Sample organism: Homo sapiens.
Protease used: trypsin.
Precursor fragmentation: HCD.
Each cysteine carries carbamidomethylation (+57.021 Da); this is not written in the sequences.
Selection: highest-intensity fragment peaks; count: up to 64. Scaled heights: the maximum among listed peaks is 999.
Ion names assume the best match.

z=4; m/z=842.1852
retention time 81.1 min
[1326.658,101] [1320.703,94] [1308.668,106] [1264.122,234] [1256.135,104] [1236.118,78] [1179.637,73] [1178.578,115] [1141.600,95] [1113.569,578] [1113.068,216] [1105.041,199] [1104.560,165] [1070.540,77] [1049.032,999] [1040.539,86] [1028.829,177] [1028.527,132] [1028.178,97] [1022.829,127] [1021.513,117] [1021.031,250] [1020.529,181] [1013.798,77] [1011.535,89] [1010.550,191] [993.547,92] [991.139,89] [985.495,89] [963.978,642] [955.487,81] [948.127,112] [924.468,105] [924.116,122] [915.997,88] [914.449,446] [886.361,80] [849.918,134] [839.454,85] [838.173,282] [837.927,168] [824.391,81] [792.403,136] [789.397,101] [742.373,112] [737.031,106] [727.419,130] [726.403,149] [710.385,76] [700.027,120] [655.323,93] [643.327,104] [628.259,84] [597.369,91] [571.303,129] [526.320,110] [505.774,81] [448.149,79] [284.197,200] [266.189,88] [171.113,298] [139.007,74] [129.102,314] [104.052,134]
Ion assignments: 1308.668 y10, 792.403 y12(2+) +FK, 849.918 y13(2+) +D, 914.449 y14(2+) +E, 963.978 y15(2+) +V, 1020.529 y16(2+) +L, 1049.032 y17(2+) +G, 1113.068 y18(2+) +Q, 742.373 y18(3+), 1178.578 y19(2+) +M, 1264.122 y21(2+) +GN, 1028.178 y26(3+), 284.197 b2 +(+42.01)-LK, 526.320 b4 +LE, 597.369 b5 +A, 726.403 b6 +E, 1010.550 b9 +LGN, 505.774 b9(2+), 1141.600 b10 +M, 571.303 b10(2+), 1326.658 b12 +QG, 955.487 y15-NH3(2+), 1011.535 y16-H2O(2+), 1040.539 y17-NH3(2+), 1104.560 y18-NH3(2+), 266.189 b2-H2O, 655.323 b12-NH3(2+), 1021.031 b18-NH3(2+), 837.927 prec-NH3(4+), 171.113 LG internal, 104.052 imm(M), 838.173 prec-NH3(4+)+i
Top hit: (+42.01)-LKLEAELGNMQGLVEDFKNKYEDEINKR
Estimated confidence: near certain
Theoretical neutral mass: 3364.6973 Da; Mass error: +4.3 ppm; Explained intensity: 61%; Protein: Keratin, type II cytoskeletal 8 (KRT8, P05787); Location: 159-186; Residues whose order the peaks leave open: L1-K2, L3-E4, G8-N9, F17-K18, N19-R28